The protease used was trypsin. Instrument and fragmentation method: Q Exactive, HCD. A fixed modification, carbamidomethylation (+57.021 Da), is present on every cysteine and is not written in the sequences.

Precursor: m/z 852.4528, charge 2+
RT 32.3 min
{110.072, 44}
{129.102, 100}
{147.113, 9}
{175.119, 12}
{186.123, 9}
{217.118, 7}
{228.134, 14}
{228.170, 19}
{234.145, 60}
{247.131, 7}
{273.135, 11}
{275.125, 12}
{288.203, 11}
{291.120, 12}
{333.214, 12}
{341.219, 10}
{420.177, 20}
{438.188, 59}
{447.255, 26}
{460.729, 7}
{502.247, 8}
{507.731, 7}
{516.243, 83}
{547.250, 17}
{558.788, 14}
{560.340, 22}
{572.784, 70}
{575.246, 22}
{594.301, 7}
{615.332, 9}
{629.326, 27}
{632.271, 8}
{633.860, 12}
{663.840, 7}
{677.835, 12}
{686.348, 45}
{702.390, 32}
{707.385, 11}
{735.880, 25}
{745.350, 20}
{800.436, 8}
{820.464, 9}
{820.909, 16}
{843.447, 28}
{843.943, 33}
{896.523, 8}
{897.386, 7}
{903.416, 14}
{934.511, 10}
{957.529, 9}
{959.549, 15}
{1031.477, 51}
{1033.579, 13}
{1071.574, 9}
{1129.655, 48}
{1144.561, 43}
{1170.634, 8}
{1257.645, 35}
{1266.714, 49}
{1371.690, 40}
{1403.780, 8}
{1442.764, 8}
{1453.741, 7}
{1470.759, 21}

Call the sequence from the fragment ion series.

The neutral mass is 1702.891 Da for the 2+ precursor at m/z 852.4528.

y ladder (C-terminus first), start = water + proton (19.018):
y2 234.145: +215.127 = a mass that would fit K + S
y3 333.214: +99.069 = V
y4 447.255: +114.041 = N
y5 560.340: +113.085 = L/I
y(n) 959.549: +399.209 = a stretch that the mass alone does not identify
y(n) 1129.655: +170.106 = a mass that would fit A + V, or G + L/I
y(n) 1266.714: +137.059 = H
y(n) 1403.780: +137.066 = H
How far from the last y ion to MH+? 300.12 = a mass that would fit H + Y, or N + W

b series, N-terminal end first, starting from the mass of a proton (1.007):
b(n) 438.188: +437.181 = a stretch that the mass alone does not identify
b(n) 575.246: +137.058 = H
b(n) 632.271: +57.025 = G
b(n) 745.350: +113.079 = L/I
b(n) 903.416: +158.066 = a mass that would fit A + S, or G + T
b(n) 1031.477: +128.061 = Q
b(n) 1144.561: +113.084 = L/I
b(n) 1257.645: +113.084 = L/I
b(n) 1371.690: +114.045 = N
b(n) 1470.759: +99.069 = V
MH+ - H2O - last b ion: 215.13 = a mass that would fit K + S

So far the sequence reads [300.12]HHGL[158.066]QLLNV[215.127], with masses in place of the unread parts. Mass does not tell L from I, so L stands for either.

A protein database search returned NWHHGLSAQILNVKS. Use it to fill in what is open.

Gap 300.12 -> NW (300.122)
Gap 158.066 -> SA (158.069)
Gap 215.127 -> KS (215.127)
Peptide mass: 1702.890 Da (calculated).

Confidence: 0.99
Fragment assignments: 110.072 [imm H] | 217.118 [y2-NH3] | 228.134 [LN internal] | 228.170 [VK internal] | 234.145 [y2] | 247.131 [HH-CO internal] | 273.135 [a2] | 275.125 [HH internal] | 333.214 [y3] | 341.219 [ILN internal] | 420.177 [b3-H2O] | 438.188 [b3] | 447.255 [y4] | 507.731 [b9-NH3(2+)] | 516.243 [b9(2+)] | 547.250 [a4] | 560.340 [y5] | 572.784 [b10(2+)] | 575.246 [b4] | 629.326 [b11(2+)] | 632.271 [b5] | 633.860 [y12(2+)] | 677.835 [b12-NH3(2+)] | 686.348 [b12(2+)] | 702.390 [y13(2+)] | 735.880 [b13(2+)] | 745.350 [b6] | 843.447 [prec-H2O(2+)] | 843.943 [prec-NH3(2+)] | 903.416 [b8] | 959.549 [y9] | 1031.477 [b9] | 1129.655 [y11] | 1144.561 [b10] | 1257.645 [b11] | 1266.714 [y12] | 1371.690 [b12] | 1403.780 [y13] | 1442.764 [a13] | 1453.741 [b13-NH3] | 1470.759 [b13]